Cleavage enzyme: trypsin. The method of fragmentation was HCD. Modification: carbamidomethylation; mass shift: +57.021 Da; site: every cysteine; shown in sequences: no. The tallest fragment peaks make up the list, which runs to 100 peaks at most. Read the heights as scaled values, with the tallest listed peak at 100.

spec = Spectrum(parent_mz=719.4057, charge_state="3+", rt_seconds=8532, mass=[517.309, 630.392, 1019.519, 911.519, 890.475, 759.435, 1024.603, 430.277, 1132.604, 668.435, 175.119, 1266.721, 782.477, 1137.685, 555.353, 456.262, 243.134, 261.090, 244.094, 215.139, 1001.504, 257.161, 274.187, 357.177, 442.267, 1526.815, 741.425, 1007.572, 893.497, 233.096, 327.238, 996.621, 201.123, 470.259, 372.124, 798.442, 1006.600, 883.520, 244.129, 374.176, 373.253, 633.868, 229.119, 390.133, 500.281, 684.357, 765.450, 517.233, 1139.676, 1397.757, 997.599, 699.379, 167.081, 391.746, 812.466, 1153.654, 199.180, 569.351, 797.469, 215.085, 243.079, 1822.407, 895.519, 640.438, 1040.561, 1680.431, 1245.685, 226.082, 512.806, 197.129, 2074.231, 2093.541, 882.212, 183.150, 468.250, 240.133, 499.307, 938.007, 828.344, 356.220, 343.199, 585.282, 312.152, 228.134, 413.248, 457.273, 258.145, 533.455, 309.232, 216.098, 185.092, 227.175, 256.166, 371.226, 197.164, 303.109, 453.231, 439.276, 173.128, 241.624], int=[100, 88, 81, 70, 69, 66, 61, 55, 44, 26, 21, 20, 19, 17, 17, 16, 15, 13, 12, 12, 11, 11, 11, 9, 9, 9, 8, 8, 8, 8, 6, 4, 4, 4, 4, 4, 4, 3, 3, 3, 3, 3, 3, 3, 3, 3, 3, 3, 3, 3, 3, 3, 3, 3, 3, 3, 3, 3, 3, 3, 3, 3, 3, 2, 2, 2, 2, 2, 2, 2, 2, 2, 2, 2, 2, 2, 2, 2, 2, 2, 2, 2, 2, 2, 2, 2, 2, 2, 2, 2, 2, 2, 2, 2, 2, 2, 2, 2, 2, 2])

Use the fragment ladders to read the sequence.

At charge 3+, a precursor m/z of 719.4057 gives a neutral mass of 2155.195 Da.

y series from the C-terminal end, starting value H2O + H+ (19.018):
y1 175.119: +156.101 = R
y2 274.187: +99.068 = V
y3 373.253: +99.066 = V
y4 430.277: +57.024 = G
y5 517.309: +87.032 = S
y6 630.392: +113.083 = L/I
y7 759.435: +129.043 = E
y8 890.475: +131.040 = M
y9 1019.519: +129.044 = E
y10 1132.604: +113.085 = L/I
y11 1245.685: +113.081 = L/I
Step from the last y ion to MH+: 910.52 = an open gap

The b ions, taken from the N-terminus, build up from a proton (1.007):
b(n) 327.238: +326.231 = an open gap
b(n) 442.267: +115.029 = D
b(n) 555.353: +113.086 = L/I
b(n) 668.435: +113.082 = L/I
b(n) 782.477: +114.042 = N
b(n) 911.519: +129.042 = E
b(n) 1024.603: +113.084 = L/I
b(n) 1137.685: +113.082 = L/I
b(n) 1266.721: +129.036 = E
b(n) 1397.757: +131.036 = M
b(n) 1526.815: +129.058 = E

These steps get as far as {326.231}DLLNELLEMELSGVVR, leaving the gaps open. Any L could be I.

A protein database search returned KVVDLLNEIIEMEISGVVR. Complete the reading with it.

KVV accounts for the 326.231 gap (calc. 326.232).
Peptide mass: 2155.192 Da (calculated).

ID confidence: 99%
Fragment matches: {"173.128": "internal IS-CO", "175.119": "y1", "199.180": "internal LL-CO", "201.123": "internal IS", "215.139": "internal EI-CO", "216.098": "internal NE-CO", "226.082": "internal NE-H2O", "227.175": "internal LL", "228.134": "internal LN", "229.119": "internal DL", "233.096": "internal EM-CO", "240.133": "internal ISG-H2O", "243.079": "internal EM-H2O", "243.134": "internal EI", "244.094": "internal NE", "244.129": "internal SGV", "256.166": "internal GVV", "257.161": "y2-NH3", "258.145": "internal ISG", "261.090": "internal EM", "274.187": "y2", "309.232": "b3-H2O", "327.238": "b3", "343.199": "internal SGVV", "356.220": "internal EII", "357.177": "internal LNE", "372.124": "internal EME-H2O", "373.253": "y3", "374.176": "internal IEM", "390.133": "internal EME", "391.746": "b7++", "413.248": "y4-NH3", "430.277": "y4", "442.267": "b4", "456.262": "b8++", "470.259": "internal LLNE", "500.281": "y5-NH3", "512.806": "b9++", "517.309": "y5", "555.353": "b5", "569.351": "b10++", "630.392": "y6", "633.868": "b11++", "640.438": "a6", "668.435": "b6", "741.425": "y7-H2O", "759.435": "y7", "765.450": "b7-NH3", "782.477": "b7", "883.520": "a8", "890.475": "y8", "893.497": "b8-H2O", "911.519": "b8", "1001.504": "y9-H2O", "1006.600": "b9-H2O", "1007.572": "b9-NH3", "1019.519": "y9", "1024.603": "b9", "1132.604": "y10", "1137.685": "b10", "1245.685": "y11", "1266.721": "b11", "1397.757": "b12", "1526.815": "b13"}